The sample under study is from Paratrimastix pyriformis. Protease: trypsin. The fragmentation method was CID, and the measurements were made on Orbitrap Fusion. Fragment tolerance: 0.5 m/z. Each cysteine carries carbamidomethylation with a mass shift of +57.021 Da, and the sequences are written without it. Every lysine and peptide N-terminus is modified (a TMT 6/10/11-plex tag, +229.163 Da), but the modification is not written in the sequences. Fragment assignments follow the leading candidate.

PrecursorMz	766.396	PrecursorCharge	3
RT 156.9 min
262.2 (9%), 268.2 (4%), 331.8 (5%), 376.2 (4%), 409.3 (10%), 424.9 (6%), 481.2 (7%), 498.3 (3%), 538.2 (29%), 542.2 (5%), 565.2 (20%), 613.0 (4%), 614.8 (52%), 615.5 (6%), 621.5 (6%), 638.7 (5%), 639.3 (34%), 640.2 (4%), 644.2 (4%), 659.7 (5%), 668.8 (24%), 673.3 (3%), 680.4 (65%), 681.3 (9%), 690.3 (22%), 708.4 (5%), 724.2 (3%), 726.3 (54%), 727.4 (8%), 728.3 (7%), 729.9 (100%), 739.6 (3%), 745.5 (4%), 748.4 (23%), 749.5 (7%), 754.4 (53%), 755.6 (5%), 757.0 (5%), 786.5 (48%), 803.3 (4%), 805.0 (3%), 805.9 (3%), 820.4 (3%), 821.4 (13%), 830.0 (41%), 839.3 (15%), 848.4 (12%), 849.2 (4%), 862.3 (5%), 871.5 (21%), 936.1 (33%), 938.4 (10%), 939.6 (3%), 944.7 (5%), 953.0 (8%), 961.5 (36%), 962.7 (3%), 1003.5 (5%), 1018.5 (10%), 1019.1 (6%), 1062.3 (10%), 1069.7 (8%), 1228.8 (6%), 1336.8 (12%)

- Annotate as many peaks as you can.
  [(262.2, "y2 +SR"), (409.3, "y3 +F"), (538.2, "y4 +E"), (639.3, "y5 +T"), (726.3, "y6 +S"), (839.3, "y7 +L"), (938.4, "y8 +V"), (1069.7, "y9 +M"), (1336.8, "y12 +PAV"), (668.8, "y12++"), (848.4, "b6"), (961.5, "b7 +L"), (565.2, "b9++ +PA"), (1228.8, "b10 +V"), (614.8, "b10++"), (680.4, "b11++ +M"), (729.9, "b12++ +V"), (786.5, "b13++ +L"), (830.0, "b14++ +S"), (1018.5, "b17++ +TEF"), (1062.3, "b18++ +S"), (708.4, "y6-H2O"), (871.5, "b15-H2O++"), (936.1, "b16-H2O++"), (820.4, "a6"), (640.2, "y5 isotope"), (727.4, "y6 isotope"), (962.7, "b7 isotope")]

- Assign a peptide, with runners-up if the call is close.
  EM(+15.99)GVDALPAVMVLSTEFSR, confident

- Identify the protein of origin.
  Thioredoxin domain-containing protein (PAPYR_6745, A0ABQ8UJ37), residues 200 to 218.

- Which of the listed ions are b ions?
  b6, b7, b9, b10, b11, b12, b13, b14, b17 and b18.